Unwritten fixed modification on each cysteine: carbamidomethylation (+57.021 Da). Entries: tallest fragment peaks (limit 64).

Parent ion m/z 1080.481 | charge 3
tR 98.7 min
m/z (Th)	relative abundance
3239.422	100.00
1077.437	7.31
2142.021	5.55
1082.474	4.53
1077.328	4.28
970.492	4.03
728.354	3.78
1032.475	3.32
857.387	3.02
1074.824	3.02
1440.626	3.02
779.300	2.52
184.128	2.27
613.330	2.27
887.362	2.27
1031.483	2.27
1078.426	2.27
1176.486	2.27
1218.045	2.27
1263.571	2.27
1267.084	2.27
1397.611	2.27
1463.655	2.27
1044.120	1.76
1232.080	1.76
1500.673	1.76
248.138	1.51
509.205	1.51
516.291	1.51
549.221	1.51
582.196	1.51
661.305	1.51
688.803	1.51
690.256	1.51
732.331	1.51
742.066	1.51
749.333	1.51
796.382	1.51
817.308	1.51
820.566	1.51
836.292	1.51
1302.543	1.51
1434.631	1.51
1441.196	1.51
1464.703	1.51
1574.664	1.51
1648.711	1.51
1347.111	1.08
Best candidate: AGACSTCAGQIVSGNVDQSDGSFLEDSHLEK (0.90)
Taxon: Arabidopsis thaliana
Measured neutral mass: 3238.421 Da
Matched peaks: [(613.330, "y5"), (728.354, "y6"), (857.387, "y7"), (970.492, "y8"), (1463.655, "y13"), (732.331, "y13 2+"), (1032.475, "y19 2+"), (1440.626, "y27 2+"), (836.292, "b9"), (1077.437, "b11"), (1176.486, "b12"), (1263.571, "b13"), (1434.631, "b15"), (1648.711, "b17"), (1574.664, "y14-NH3"), (1302.543, "b14-H2O"), (1074.824, "p-NH3 3+"), (3239.422, "p")]

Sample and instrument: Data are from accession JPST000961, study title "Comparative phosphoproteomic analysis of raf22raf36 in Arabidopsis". Species sampled: Arabidopsis thaliana. The study examines how the Raf-like kinases Raf36 and Raf22, which act downstream of SnRK2 kinases, shape abscisic acid (ABA) signalling in Arabidopsis. Phosphoproteomes of wild-type and raf22raf36-1 double mutant plants were compared to find proteins phosphorylated downstream of these kinases. Digestion: trypsin. Measurements were performed with TripleTOF 5600 as the instrument.